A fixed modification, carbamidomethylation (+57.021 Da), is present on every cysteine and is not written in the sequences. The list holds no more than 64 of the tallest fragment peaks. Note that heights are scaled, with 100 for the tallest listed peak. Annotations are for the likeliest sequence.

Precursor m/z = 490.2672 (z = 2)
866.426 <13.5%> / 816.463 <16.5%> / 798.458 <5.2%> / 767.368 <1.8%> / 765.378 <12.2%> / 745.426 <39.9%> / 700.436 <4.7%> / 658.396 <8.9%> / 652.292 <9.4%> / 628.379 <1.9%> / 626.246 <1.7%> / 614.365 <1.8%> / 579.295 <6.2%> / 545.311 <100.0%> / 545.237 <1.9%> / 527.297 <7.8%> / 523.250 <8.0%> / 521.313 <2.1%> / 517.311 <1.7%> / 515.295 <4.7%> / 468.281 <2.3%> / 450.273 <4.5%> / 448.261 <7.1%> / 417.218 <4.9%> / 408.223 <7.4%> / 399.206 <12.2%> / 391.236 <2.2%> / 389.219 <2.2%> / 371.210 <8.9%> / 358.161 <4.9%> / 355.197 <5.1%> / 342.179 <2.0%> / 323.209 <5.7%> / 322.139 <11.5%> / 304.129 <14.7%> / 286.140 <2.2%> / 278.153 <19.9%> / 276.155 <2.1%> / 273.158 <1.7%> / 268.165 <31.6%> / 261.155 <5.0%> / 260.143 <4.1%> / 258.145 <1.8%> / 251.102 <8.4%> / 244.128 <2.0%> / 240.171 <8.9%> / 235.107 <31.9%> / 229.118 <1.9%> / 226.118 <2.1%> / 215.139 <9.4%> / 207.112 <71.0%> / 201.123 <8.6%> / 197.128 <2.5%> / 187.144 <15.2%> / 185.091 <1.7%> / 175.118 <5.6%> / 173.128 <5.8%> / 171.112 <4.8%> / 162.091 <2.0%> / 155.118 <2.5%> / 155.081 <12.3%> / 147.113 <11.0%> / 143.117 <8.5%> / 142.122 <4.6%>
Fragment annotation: 143.117 (int(GI-CO)); 147.113 (y1); 155.081 (int(PG)); 171.112 (int(GI)); 173.128 (int(SL-CO)); 201.123 (int(SL)); 207.112 (a2); 235.107 (b2); 260.143 (y2-H2O); 268.165 (int(LPG)); 273.158 (y5 2+); 278.153 (y2); 304.129 (b3-H2O); 322.139 (b3); 355.197 (int(SLPG)); 391.236 (y3); 399.206 (int(PGIM)); 448.261 (y4); 545.311 (y5); 658.396 (y6); 745.426 (y7); 798.458 (y8-H2O); 816.463 (y8)
Possible identities:
1. YASLPGIMK [confident, 99%]
Modified residues: none; Theoretical neutral mass: 978.5208 Da; Explained intensity: 68%; Bond coverage: 8 of 8; Measured neutral mass: 978.520 Da

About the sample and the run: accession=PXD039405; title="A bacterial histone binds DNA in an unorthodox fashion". The sample: organism: Bdellovibrio bacteriovorus; material: cells; extract: whole cell extract; method: Q Exactive, HCD, 120 min gradient. Proteins were proteolysed with trypsin. The fragmentation method was HCD.